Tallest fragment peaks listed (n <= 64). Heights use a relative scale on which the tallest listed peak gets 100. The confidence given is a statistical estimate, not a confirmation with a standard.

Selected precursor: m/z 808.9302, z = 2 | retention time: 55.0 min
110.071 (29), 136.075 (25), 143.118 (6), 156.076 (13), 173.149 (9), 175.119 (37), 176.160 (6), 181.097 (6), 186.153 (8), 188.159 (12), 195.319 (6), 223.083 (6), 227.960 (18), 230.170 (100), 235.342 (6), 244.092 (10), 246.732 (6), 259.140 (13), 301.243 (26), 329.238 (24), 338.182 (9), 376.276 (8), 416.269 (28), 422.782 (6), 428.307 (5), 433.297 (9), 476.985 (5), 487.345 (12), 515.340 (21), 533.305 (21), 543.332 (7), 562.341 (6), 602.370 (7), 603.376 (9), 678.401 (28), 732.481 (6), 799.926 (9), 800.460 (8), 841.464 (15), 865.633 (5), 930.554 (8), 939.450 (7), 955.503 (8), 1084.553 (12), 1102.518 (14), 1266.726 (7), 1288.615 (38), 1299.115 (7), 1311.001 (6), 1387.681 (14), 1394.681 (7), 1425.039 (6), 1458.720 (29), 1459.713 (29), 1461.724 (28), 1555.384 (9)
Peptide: [TMT6plex]-VSVYYNEASVTR
How sure: 0.99
Modifications: a TMT 6/10/11-plex tag on the N-terminus | Elemental formula: C69[13C]4H114N17[15N]O23 | Precursor error: +3.1 ppm | Explained intensity: 55% | Cleavages seen: 8 of 11 | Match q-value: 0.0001 | From protein: Tubulin beta chain (betaTub60D, A0A0B4LGH1) | Location: 47-58 | Taxon: Drosophila melanogaster | Precursor neutral mass: 1615.846 Da | Stretches of unproven order: A8-T11
Annotation: 175.12: y1, 533.31: y5, 939.45: y8, 1102.52: y9, 1288.62: y11, 329.24: b1, 416.27: b2, 515.34: b3, 678.40: b4, 841.46: b5, 955.50: b6, 1084.55: b7, 259.14: y2-NH3, 301.24: a1, 487.35: a3, 799.93: precursor-H2O 2+, 244.09: internal NE, 136.08: immonium Y, 230.17: whole tag

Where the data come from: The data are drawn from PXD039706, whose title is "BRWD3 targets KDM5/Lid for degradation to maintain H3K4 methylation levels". Taxonomy: Drosophila melanogaster. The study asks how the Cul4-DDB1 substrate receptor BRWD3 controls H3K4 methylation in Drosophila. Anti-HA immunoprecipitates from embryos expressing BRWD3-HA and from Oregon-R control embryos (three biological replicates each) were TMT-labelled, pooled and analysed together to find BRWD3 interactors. Sample conditions: material: embryos; time: 18-24 h after egg laying; extract: anti-HA immunoprecipitation; mixed conditions: BRWD3-HA IP and Oregon-R control IP, 3 replicates each. The enzyme used for digestion was trypsin. Instrument: Orbitrap Fusion (fragmentation by HCD).